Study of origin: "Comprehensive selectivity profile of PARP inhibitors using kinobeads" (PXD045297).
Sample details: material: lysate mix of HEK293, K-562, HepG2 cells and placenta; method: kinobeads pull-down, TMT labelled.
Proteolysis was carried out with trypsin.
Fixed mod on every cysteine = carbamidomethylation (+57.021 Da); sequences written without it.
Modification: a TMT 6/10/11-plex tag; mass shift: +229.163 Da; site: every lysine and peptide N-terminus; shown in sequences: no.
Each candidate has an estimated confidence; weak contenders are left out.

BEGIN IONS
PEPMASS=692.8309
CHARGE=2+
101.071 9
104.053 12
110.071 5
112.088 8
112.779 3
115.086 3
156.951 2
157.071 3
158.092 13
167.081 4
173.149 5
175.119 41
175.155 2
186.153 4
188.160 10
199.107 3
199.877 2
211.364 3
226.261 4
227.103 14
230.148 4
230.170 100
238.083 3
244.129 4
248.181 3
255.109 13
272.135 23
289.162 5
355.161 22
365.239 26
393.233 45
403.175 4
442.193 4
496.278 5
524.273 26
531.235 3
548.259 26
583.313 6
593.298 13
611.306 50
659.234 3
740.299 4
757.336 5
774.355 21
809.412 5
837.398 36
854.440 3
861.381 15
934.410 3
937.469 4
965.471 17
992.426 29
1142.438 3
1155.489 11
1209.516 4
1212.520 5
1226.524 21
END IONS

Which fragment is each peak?
y1 = 175.12, y2 = 289.16, y4 = 548.26, y6 = 774.36, y7 = 861.38, y8 = 992.43, b1 = 393.23, b2 = 524.27, b3 = 611.31, b5 = 837.40, y1-17 = 158.09, y2-17 = 272.14, y3-17 = 403.18, y4-17 = 531.24, y6-17 = 757.34, b3-18 = 593.30, a1 = 365.24, a2 = 496.28, a3 = 583.31, int. PE-28 = 199.11, int. PE = 227.10, int. PEQ = 355.16, int. SPEQ = 442.19, imm. Q = 101.07, imm. M = 104.05, imm. R-17 = 112.09, cleaved tag = 230.17

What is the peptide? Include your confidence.
1. YMSPEQMNR (0.99)

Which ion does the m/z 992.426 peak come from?
The peak at m/z 992.426 is the ion y8, which here means the last 8 residues (MSPEQMNR), charge 1+.

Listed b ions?
b1, b2, b3 and b5.